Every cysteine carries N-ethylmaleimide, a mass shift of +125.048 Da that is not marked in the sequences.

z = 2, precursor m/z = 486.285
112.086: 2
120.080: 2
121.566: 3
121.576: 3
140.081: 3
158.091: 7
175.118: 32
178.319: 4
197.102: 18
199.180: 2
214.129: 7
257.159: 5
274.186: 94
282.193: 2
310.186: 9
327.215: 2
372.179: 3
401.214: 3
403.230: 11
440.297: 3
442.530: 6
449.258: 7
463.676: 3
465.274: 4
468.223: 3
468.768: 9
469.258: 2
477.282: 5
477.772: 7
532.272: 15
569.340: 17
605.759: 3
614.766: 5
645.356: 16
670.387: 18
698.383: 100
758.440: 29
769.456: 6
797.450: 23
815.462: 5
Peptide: GRLIEEVR
Chance of being right: 0.99
Elemental formula: C41H74N14O13
Monoisotopic mass: 970.5560 Da
Share of listed intensity explained: 88%
Order taken from the database: G1-R2
Labelled peaks: [(112.086, "imm. R-NH3"), (158.091, "y1-NH3"), (175.118, "y1"), (197.102, "b2-NH3"), (214.129, "b2"), (257.159, "y2-NH3"), (274.186, "y2"), (310.186, "b3-NH3"), (327.215, "b3"), (372.179, "internal-IEE"), (403.230, "y3"), (440.297, "b4"), (449.258, "y7-NH3++"), (477.282, "prec-H2O++"), (477.772, "prec-NH3++"), (532.272, "y4"), (569.340, "b5"), (645.356, "y5"), (670.387, "a6"), (698.383, "b6"), (758.440, "y6"), (769.456, "a7"), (797.450, "b7")]

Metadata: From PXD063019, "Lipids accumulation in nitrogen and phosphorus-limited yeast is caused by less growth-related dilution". Organisms in this study: Yarrowia lipolytica and Rhodotorula toruloides. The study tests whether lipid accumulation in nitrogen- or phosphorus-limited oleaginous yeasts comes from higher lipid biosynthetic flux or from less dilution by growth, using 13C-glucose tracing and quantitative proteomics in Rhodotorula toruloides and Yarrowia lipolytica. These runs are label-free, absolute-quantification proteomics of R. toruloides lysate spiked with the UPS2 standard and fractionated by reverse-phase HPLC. Digestion of the proteins employed trypsin. MS/MS fragmentation: HCD.